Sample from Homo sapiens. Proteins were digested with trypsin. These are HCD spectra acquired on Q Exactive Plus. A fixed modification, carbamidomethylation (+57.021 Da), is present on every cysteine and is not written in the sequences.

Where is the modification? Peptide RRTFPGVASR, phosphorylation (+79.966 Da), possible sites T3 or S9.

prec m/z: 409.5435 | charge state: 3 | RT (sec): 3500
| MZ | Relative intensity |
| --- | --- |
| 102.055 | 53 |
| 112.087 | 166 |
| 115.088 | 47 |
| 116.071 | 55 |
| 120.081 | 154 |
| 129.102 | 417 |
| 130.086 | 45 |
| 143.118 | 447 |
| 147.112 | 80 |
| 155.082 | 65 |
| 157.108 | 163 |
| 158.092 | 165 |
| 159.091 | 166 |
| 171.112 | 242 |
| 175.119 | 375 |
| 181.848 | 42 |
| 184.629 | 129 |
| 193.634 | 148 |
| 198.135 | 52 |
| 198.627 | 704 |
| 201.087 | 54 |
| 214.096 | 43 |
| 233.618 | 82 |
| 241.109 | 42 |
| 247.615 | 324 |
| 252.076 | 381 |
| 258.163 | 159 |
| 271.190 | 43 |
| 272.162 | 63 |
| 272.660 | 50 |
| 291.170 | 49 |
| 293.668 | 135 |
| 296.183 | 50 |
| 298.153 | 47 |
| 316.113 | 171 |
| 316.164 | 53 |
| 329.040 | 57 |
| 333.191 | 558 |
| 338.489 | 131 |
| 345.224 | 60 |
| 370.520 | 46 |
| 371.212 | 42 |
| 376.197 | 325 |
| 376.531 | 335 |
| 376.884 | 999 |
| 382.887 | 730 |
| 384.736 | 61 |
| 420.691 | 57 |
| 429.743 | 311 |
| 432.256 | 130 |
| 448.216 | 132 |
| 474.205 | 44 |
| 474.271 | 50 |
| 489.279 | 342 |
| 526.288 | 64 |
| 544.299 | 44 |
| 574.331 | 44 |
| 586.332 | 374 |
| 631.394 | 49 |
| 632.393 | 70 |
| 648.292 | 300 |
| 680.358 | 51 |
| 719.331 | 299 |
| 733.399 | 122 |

The site that agrees with y3 at 333.191, y5 at 489.279 and y6 at 586.332 is T3 and not S9. Answer: T3 (RRT(ph)FPGVASR).

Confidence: 99%
Annotated peaks: 376.884 [precursor-H3PO4^3], 198.627 [b3-H3PO4^2], 333.191 [y3], 143.118 [internal VA-CO], 175.119 [y1], 586.332 [y6], 489.279 [y5], 247.615 [b3^2], 171.112 [internal VA], 112.087 [imm R-NH3], 158.092 [y1-NH3], 157.108 [b2^2], 120.081 [imm F], 293.668 [y6^2], 432.256 [y4], 733.399 [y7], 155.082 [internal PG], 272.162 [b4-H3PO4^2], 316.164 [y3-NH3], 296.183 [b2-NH3]